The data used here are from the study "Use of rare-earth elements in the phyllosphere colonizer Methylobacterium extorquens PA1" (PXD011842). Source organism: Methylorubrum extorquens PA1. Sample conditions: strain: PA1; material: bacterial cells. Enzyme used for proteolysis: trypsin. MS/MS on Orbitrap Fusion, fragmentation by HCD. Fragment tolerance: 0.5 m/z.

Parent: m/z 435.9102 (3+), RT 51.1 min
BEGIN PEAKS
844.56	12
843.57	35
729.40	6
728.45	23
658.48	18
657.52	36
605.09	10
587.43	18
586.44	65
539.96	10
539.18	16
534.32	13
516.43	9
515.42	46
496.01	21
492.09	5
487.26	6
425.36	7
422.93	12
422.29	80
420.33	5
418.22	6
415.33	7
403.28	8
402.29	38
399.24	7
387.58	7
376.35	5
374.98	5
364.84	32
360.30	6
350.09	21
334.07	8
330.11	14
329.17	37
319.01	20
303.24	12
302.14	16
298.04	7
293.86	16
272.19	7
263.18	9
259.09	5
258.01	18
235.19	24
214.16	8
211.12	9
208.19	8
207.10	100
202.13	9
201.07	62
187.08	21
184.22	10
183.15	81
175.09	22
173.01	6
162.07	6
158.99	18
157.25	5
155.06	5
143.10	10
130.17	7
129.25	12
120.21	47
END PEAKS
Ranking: {"EVSFDAAAIVKR": 0.99}
Calculated monoisotopic mass: 1304.7089 Da | Intensity explained: 53% | Bond coverage: 9 of 11 | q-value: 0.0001
Peaks accounted for: 120.21 [imm(F)], 175.09 [y1+], 201.07 [a2+], 211.12 [b2-H2O+], 293.86 [y5++], 303.24 [y2+], 329.17 [y6++], 364.84 [y7++], 402.29 [y3+], 403.28 [y3+ 13C], 422.29 [y8++], 496.01 [y9++], 515.42 [y4+], 516.43 [y4+ 13C], 586.44 [y5+], 587.43 [y5+ 13C], 657.52 [y6+], 658.48 [y6+ 13C], 728.45 [y7+], 729.40 [y7+ 13C], 843.57 [y8+], 844.56 [y8+ 13C]